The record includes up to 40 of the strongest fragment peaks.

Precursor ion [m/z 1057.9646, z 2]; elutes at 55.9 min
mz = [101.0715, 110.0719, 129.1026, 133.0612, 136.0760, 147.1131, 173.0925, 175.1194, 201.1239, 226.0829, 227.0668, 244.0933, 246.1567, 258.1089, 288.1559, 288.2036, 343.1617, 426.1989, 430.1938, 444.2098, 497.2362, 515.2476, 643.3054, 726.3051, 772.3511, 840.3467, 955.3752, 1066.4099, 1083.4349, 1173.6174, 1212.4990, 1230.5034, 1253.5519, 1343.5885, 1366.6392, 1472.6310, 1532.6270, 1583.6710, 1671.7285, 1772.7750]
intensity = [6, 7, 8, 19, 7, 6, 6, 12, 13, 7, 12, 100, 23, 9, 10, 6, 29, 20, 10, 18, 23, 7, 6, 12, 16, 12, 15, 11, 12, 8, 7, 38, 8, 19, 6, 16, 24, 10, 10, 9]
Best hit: DQVTAQEIFQDNHEDGPTA - 99%
PTMs: none | Mass error: -2.0 ppm | Source protein: X-ray repair cross-complementing protein 5 (XRCC5, P13010) | Position in protein: 546-564 | Protein's organism: Homo sapiens | Precursor neutral mass: 2113.915 Da | Order not shown by the fragments: D1-Q2, H13-G16, P17-A19
Peaks accounted for: imm(Q) (101.0715) | imm(H) (110.0719) | y2-H2O (173.0925) | int. VT (201.1239) | b2-H2O (226.0829) | b2-NH3 (227.0668) | b2 (244.0933) | int. QE (258.1089) | y3 (288.1559) | b3 (343.1617) | b4-H2O (426.1989) | int. TAQE (430.1938) | b4 (444.2098) | b5-H2O (497.2362) | b5 (515.2476) | b6 (643.3054) | y7 (726.3051) | b7 (772.3511) | y8 (840.3467) | y9 (955.3752) | y10-NH3 (1066.4099) | y10 (1083.4349) | y11-H2O (1212.4990) | y11 (1230.5034) | y12 (1343.5885) | y13 (1472.6310) | y14-NH3 (1583.6710) | y15 (1671.7285) | y16 (1772.7750)

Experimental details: Sampled organism(s): Homo sapiens. Fragmentation | HCD.